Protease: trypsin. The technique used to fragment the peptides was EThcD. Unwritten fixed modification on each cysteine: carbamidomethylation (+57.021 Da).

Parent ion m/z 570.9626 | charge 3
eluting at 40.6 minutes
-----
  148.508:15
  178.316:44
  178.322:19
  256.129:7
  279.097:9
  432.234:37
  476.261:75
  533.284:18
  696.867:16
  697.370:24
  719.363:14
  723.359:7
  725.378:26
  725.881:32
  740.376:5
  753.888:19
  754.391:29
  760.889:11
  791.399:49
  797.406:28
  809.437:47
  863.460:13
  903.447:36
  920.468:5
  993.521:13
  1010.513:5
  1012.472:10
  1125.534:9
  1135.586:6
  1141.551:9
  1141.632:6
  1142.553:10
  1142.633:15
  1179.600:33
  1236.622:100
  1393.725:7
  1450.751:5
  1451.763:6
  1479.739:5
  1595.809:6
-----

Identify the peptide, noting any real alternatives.
TSGGRHPVSPWGFPTK
Est. probability: 0.99
Other contenders: none

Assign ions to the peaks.
533.284,z5+
719.363,z6+
903.447,z8+
696.867,z12++
725.378,z13++
753.888,z14++
797.406,z15++
476.261,c5+
809.437,c8+
993.521,c10+
1179.600,c11+
1236.622,c12+
791.399,c15++
1450.751,z13+H+
723.359,b14-H2O++
1479.739,c14-H+
697.370,z12++ isotope
725.881,z13++ isotope
754.391,z14++ isotope
1451.763,z13+H+ isotope

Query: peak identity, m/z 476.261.
m/z 476.261: c5+, the first 5 residues (TSGGR), charge 1+.